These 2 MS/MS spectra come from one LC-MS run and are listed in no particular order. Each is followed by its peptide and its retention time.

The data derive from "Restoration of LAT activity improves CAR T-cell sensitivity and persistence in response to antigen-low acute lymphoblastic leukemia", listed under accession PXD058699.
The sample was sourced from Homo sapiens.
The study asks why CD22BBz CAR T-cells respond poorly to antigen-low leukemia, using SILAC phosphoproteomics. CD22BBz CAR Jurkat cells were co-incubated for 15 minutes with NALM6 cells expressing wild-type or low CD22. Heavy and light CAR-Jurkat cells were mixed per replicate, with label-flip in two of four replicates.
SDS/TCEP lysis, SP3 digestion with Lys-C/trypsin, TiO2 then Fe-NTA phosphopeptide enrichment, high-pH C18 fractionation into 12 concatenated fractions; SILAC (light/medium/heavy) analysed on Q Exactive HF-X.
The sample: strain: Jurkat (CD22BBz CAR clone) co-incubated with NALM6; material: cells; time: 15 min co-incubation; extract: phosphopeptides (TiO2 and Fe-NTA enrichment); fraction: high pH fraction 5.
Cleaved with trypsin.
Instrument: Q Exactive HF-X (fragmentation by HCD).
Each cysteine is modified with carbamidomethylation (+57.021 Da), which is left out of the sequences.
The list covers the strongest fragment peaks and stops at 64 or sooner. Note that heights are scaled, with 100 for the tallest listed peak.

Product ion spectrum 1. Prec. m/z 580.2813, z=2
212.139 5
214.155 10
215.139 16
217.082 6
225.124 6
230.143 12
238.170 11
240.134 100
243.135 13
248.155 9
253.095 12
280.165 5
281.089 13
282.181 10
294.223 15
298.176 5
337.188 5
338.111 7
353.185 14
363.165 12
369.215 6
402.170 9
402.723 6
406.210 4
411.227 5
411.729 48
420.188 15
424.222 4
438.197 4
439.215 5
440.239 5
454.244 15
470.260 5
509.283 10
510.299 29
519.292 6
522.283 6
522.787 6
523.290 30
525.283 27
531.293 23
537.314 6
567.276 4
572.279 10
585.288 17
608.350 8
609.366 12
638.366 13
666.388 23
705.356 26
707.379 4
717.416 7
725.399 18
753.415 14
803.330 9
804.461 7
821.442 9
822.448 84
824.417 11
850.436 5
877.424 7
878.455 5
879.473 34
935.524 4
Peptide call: S[Phospho]LGPSLATDK[Label:2H(4)]S
Match probability: 99%
Peak annotations:
238.170 → y2
454.244 → y4
525.283 → y5
638.366 → y6
725.399 → y7
822.448 → y8
411.729 → y8^2+
879.473 → y9
440.239 → y9^2+
281.089 → b2
338.111 → b3
402.723 → y8-18^2+
240.134 → b3-98
337.188 → b4-98
424.222 → b5-98
824.417 → b9-98
253.095 → a2
531.293 → p-98^2+
217.082 → int TD
248.155 → int DK[Label:2H(4)]
280.165 → int PSL-18
298.176 → int PSL
369.215 → int PSLA
470.260 → int PSLAT
585.288 → int PSLATD
Eluted at 51.9 min

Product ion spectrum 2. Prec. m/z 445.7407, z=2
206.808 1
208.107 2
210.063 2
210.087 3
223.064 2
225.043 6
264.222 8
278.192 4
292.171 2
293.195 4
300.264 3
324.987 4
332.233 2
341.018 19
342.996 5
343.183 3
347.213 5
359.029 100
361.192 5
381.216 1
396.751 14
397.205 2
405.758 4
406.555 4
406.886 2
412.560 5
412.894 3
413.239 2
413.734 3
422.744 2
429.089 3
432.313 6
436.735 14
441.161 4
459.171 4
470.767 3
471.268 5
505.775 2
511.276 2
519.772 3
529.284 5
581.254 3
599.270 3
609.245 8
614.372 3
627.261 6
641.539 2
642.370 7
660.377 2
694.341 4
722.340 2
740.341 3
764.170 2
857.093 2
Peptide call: ER[Label:13C(6)]S[Phospho]PALK[Label:2H(4)]
Match probability: 99%
Peak annotations:
264.222 → y2
432.313 → y4
381.216 → y6^2+
292.171 → b2
459.171 → b3
627.261 → b5
740.341 → b6
332.233 → y6-98^2+
361.192 → b3-98
441.161 → b3-18
529.284 → b5-98
609.245 → b5-18
642.370 → b6-98
722.340 → b6-18
396.751 → p-98^2+
436.735 → p-18^2+
Eluted at 23.3 min